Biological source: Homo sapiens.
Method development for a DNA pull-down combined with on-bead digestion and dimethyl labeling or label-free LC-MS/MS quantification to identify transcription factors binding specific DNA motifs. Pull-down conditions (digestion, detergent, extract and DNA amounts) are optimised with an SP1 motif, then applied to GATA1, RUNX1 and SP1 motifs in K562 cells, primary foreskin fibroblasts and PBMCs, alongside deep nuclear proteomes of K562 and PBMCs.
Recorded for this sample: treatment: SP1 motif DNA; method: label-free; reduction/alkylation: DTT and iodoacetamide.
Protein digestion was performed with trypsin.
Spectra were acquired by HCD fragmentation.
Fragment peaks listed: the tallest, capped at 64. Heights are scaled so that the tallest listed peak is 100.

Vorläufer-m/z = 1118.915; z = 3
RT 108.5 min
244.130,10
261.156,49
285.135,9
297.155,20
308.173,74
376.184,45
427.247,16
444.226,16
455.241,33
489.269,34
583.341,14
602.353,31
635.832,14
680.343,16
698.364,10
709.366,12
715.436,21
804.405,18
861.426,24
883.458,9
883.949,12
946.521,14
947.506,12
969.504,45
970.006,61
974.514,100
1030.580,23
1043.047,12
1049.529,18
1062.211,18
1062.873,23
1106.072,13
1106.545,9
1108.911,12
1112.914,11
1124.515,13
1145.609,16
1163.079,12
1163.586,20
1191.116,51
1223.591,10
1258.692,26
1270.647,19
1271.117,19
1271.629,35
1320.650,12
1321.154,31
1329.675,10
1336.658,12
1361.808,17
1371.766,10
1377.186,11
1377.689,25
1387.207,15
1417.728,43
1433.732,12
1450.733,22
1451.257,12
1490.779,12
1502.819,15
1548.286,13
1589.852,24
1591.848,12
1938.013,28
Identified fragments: 261.16 y2; 376.18 y3; 489.27 y4; 602.35 y5; 715.44 y6; 1030.58 y9; 1145.61 y10; 1258.69 y11; 1371.77 y12; 1502.82 y13; 1589.85 y14; 1938.01 y18; 969.50 y18^2; 1043.05 y19^2; 1191.12 y22^2; 1450.73 y26^2; 1062.21 y28^3; 308.17 b3; 455.24 b4; 583.34 b5; 698.36 b6; 861.43 b7; 974.51 b8; 1270.65 b11; 635.83 b11^2; 1417.73 b12; 709.37 b12^2; 1163.08 b21^2; 1271.12 b23^2; 1320.65 b24^2; 1377.19 b25^2; 1433.73 b26^2; 244.13 y2-NH3; 883.95 y16-NH3^2; 1377.69 y25-H2O^2; 427.25 a4; 946.52 a8; 1112.91 parent-H2O^3; 285.14 int(HF); 297.16 int(PQA); 444.23 int(PQAF); 970.01 y18^2+i; 1163.59 b21^2+i; 1271.63 b23^2+i; 1321.15 b24^2+i
ID: VAHFKDYIPQAFPGGHSMILDSEVLLIDNK (99%)
Intensity explained: 82% | Cleavages seen: 21 of 29 | Protein's organism: Homo sapiens | Stretches of unproven order: V1-A2, P9-A11, P13-H16, S22-E23, N29-K30